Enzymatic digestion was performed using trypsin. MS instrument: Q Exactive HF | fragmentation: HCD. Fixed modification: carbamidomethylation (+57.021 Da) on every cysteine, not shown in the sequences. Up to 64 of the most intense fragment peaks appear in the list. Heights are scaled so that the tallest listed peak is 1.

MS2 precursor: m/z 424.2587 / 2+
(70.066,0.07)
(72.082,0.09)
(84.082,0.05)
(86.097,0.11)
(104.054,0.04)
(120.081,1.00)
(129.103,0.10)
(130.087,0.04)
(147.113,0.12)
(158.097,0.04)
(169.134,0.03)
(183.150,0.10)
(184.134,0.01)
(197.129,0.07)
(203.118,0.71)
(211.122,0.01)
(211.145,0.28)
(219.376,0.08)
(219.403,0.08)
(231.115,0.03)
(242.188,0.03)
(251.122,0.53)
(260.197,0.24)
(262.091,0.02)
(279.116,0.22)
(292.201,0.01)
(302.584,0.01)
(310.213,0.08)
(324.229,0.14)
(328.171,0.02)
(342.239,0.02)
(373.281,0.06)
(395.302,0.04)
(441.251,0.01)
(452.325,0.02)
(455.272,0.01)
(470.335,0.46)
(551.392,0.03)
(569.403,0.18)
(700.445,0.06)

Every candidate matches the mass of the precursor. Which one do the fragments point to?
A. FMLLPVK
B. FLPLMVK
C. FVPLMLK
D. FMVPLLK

The peptide is FMVPLLK (D).

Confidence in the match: very high, 99%
Explained peaks: imm. P at 70.066 | imm. V at 72.082 | imm. K-NH3 at 84.082 | imm. L/I at 86.097 | imm. M at 104.054 | imm. F at 120.081 | y1-H2O at 129.103 | y1-NH3 at 130.087 | y1 at 147.113 | VP-CO internal at 169.134 | PL-CO internal at 183.150 | VP internal at 197.129 | PL internal at 211.145 | MV internal at 231.115 | y2-H2O at 242.188 | a2 at 251.122 | y2 at 260.197 | b2 at 279.116 | VPL internal at 310.213 | PLL internal at 324.229 | MVP internal at 328.171 | y3 at 373.281 | MVPL internal at 441.251 | y4-H2O at 452.325 | y4 at 470.335 | y5 at 569.403 | y6 at 700.445